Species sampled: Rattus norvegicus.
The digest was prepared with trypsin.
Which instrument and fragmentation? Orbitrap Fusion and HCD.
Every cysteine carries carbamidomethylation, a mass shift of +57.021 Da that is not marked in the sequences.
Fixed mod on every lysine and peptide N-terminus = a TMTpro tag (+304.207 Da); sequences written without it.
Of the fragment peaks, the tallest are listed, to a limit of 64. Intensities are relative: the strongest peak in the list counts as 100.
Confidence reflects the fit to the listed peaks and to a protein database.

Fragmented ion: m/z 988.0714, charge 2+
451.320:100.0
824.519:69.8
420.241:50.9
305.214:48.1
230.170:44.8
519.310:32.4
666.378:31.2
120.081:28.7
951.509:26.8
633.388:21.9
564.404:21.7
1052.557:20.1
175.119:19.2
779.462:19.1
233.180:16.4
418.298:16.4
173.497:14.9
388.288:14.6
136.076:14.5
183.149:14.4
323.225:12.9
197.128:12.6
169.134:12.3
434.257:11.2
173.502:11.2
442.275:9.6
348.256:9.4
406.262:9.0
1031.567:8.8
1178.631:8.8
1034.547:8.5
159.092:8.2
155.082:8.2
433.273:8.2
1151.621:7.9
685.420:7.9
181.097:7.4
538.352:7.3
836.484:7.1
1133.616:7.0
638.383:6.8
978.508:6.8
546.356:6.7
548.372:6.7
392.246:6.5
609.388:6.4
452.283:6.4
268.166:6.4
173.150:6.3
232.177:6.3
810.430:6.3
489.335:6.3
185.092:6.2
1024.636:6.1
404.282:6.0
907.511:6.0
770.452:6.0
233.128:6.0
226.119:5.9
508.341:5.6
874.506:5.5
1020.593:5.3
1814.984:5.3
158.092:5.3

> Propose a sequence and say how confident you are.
{"DVFLGDTVPYIK": "99%"}

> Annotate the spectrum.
[(120.08, "F immonium"), (136.08, "Y immonium"), (169.13, "internal-VP-CO"), (197.13, "internal-VP"), (305.21, "tag ion"), (392.25, "a1"), (420.24, "b1"), (451.32, "y1"), (519.31, "b2"), (564.40, "y2"), (638.38, "a3"), (666.38, "b3"), (779.46, "b4"), (824.52, "y4"), (836.48, "b5"), (951.51, "b6"), (1024.64, "y6"), (1034.55, "b7-H2O"), (1052.56, "b7"), (1133.62, "b8-H2O"), (1151.62, "b8")]

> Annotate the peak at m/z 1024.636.
You are looking at y6 at m/z 1024.636, which corresponds to the last 6 residues (TVPYIK), charge 1+.

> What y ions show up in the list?
y1, y2, y4 and y6.